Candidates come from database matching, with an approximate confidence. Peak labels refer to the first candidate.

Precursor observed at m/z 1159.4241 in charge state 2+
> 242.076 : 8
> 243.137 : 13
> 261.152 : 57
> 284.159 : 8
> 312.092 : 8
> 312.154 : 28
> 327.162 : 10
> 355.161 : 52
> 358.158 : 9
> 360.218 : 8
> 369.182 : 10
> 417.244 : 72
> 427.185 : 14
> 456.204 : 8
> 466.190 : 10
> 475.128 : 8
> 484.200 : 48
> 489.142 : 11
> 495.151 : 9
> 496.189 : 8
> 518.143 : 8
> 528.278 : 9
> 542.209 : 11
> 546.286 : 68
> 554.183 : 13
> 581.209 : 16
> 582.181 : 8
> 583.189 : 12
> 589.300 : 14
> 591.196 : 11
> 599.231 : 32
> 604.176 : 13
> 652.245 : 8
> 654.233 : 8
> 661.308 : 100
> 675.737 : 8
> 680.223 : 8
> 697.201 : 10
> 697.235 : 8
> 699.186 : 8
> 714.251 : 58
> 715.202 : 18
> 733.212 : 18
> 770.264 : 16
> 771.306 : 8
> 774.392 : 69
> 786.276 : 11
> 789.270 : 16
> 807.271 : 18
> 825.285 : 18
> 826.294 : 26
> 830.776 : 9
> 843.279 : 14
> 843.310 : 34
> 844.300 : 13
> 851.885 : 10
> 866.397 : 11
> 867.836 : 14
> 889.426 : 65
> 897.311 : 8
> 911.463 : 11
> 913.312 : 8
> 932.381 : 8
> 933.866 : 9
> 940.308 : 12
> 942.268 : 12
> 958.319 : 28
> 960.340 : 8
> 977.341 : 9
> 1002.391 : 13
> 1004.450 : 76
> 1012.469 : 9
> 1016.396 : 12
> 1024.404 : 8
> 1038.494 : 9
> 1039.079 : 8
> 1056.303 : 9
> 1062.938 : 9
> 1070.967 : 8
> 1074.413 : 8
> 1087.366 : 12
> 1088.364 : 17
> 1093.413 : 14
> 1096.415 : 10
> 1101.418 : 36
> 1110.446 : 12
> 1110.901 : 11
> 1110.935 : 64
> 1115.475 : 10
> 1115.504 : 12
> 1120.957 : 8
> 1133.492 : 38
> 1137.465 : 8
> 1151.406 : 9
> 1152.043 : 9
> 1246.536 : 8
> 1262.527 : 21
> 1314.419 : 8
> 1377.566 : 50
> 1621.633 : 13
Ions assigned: 261.15 = y3; 360.22 = y4; 417.24 = y5; 546.29 = y6; 661.31 = y7; 774.39 = y8; 889.43 = y9; 1004.45 = y10; 1133.49 = y11; 1262.53 = y12; 1377.57 = y13; 1621.63 = y15; 582.18 = b5; 697.20 = b6; 1056.30 = b9; 528.28 = y6-18; 1115.48 = y11-18; 1024.40 = y19-98^2; 1093.41 = y20-17^2; 242.08 = b3-98; 355.16 = b4-98; 484.20 = b5-98; 599.23 = b6-98; 714.25 = b7-98; 843.31 = b8-98; 958.32 = b9-98; 1087.37 = b10-98; 554.18 = a5; 1110.45 = parent-98^2; 358.16 = internal LED; 475.13 = internal DDED; 489.14 = internal EDDE
Rank 1: DGS(+79.97)LEDDEDEEDDLDEGVGGK [99%]
Elemental formula: C87H133N22O50P; Calculated monoisotopic mass: 2316.8279 Da; Precursor mass error: +2.5 ppm; Share of listed intensity explained: 55%; Backbone bonds with an ion: 13 of 20; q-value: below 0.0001

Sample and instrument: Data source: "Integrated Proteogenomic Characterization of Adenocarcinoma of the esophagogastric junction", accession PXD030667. Taxonomy: Homo sapiens. Digestion of the proteins employed trypsin. The instrument used was autoflex.